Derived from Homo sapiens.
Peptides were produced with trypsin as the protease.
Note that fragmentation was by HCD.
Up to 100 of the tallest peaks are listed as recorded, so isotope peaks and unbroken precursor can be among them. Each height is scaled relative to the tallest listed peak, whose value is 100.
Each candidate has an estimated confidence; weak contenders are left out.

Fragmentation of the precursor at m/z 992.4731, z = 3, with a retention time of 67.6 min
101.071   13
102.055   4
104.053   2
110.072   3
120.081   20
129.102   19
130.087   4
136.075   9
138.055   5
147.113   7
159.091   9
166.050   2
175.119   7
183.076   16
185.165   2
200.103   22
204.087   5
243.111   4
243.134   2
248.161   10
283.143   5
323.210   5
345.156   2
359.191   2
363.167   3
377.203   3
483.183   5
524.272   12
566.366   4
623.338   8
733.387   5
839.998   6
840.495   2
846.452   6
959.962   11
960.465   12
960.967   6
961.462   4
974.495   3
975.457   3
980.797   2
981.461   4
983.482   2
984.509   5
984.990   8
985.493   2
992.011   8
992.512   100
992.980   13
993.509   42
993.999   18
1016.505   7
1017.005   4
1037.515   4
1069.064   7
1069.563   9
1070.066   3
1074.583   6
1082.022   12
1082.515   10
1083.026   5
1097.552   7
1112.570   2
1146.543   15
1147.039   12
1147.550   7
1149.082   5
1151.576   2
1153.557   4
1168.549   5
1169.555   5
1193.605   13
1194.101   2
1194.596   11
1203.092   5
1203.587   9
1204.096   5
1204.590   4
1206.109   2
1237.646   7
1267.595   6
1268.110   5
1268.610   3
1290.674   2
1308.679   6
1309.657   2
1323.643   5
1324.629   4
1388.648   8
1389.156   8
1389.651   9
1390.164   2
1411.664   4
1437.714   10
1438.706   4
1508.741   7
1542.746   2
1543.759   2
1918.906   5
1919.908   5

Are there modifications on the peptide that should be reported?
No, none to report.

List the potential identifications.
AQGGQELEMISGTMTSEKTEMIVFETK
Conf.: high, 99%

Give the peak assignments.
147.113 (y1), 248.161 (y2), 377.203 (y3), 524.272 (y4), 623.338 (y5), 1097.552 (y9), 1542.746 (y13), 1918.906 (y17), 959.962 (y17++), 1016.505 (y18++), 1082.022 (y19++), 1146.543 (y20++), 1203.092 (y21++), 1267.595 (y22++), 1388.648 (y25++), 200.103 (b2), 129.102 (y1-H2O), 130.087 (y1-NH3), 359.191 (y3-H2O), 183.076 (b2-NH3), 981.461 (b19-H2O++), 243.111 (int. QGG), 243.134 (int. EL), 101.071 (immonium Q), 102.055 (immonium E), 104.053 (immonium M), 120.081 (immonium F), 960.465 (y17++ M+1), 960.967 (y17++ M+2), 961.462 (y17++ M+3), 1017.005 (y18++ M+1), 1082.515 (y19++ M+1), 1083.026 (y19++ M+2), 1147.039 (y20++ M+1), 1147.550 (y20++ M+2), 1203.587 (y21++ M+1), 1204.096 (y21++ M+2), 1204.590 (y21++ M+3), 1389.156 (y25++ M+1), 1389.651 (y25++ M+2), 1390.164 (y25++ M+3), 1543.759 (y13 M+1), 1919.908 (y17 M+1)

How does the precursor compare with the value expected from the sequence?
The computed m/z is 992.4731; the error is therefore 0.0 ppm.

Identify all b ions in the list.
b2.

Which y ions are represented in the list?
y1, y2, y3, y4, y5, y9, y13, y17, y18, y19, y20, y21, y22 and y25.